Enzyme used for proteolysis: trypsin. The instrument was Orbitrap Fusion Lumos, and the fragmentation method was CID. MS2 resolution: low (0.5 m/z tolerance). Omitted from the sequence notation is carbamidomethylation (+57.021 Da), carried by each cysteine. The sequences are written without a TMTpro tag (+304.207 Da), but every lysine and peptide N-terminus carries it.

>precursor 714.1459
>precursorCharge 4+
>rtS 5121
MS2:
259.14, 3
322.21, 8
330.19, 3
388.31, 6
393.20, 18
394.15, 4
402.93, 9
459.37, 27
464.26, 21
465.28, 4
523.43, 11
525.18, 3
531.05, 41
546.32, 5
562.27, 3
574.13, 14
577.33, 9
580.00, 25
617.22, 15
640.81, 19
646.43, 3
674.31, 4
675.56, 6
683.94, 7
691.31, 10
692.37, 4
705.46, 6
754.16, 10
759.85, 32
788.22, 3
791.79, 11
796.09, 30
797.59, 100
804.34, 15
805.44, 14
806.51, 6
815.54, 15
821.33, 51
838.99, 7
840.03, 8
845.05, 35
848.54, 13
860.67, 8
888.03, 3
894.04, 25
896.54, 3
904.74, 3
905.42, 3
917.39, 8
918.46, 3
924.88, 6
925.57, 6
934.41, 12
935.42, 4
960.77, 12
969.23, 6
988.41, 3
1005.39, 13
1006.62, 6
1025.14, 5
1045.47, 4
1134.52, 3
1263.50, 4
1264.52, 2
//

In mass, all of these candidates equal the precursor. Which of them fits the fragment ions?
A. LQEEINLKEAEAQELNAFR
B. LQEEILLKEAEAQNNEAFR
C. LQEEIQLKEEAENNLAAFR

The answer is C. Matches (b and y ions) = 10 for A, 12 for B and 26 for C.

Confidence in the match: 99%
Fragment matches: [(322.21, "y2"), (393.20, "y3"), (394.15, "y3+i"), (459.37, "b5(2+)"), (464.26, "y4"), (465.28, "y4+i"), (523.43, "b6(2+)"), (546.32, "b2"), (577.33, "y5"), (580.00, "b7(2+)"), (674.31, "y6-NH3"), (691.31, "y6"), (692.37, "y6+i"), (796.09, "b8(2+)"), (804.34, "b4"), (848.54, "y12(2+)"), (860.67, "b9(2+)"), (917.39, "b5 or y8-NH3"), (924.88, "b10(2+)"), (934.41, "y8"), (935.42, "y8+i"), (960.77, "b11(2+)"), (969.23, "y14(2+)"), (988.41, "y9-NH3"), (1005.39, "y9"), (1025.14, "b12(2+)"), (1045.47, "b6"), (1134.52, "y10"), (1263.50, "y11"), (1264.52, "y11+i")]